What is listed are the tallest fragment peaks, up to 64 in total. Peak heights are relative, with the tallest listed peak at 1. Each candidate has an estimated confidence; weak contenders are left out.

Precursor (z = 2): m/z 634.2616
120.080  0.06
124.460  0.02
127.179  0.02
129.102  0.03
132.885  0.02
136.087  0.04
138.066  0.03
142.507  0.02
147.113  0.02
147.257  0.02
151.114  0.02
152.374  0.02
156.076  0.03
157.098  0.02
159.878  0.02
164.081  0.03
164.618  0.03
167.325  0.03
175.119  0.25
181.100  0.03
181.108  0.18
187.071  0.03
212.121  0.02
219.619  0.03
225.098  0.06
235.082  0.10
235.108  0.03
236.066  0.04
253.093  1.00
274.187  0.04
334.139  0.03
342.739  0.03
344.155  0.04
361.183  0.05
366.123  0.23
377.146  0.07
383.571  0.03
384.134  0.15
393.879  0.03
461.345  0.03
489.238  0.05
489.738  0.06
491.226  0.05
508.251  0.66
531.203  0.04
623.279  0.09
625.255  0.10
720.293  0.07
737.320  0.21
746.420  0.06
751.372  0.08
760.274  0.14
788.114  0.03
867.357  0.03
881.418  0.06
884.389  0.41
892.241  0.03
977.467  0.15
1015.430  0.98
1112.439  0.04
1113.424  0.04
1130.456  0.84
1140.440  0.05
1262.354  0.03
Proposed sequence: HDMFNDFGER (prob. 99%)
Observed mass: 1266.509 Da; Order not fixed by the main ion series: G8-E9
Peak identities: b2+ 253.093, y8+ 1015.430, y9+ 1130.456, y4+ 508.251, y7+ 884.389, y1+ 175.119, b3-H2O+ 366.123, y6+ 737.320, b3+ 384.134, b6+ 760.274, precursor-H2O++ 625.255, b2-H2O+ 235.082, y5+ 623.279, FND internal 377.146, y6-NH3+ 720.293, imm. F 120.080, a2+ 225.098, y3+ 361.183, y4-NH3+ 491.226, y9-H2O+ 1112.439, y9-NH3+ 1113.424, b4+ 531.203, y3-NH3+ 344.155, y7-NH3+ 867.357, FGE internal 334.139, GE internal 187.071

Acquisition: Digest: trypsin. The instrument in this experiment was Orbitrap Fusion.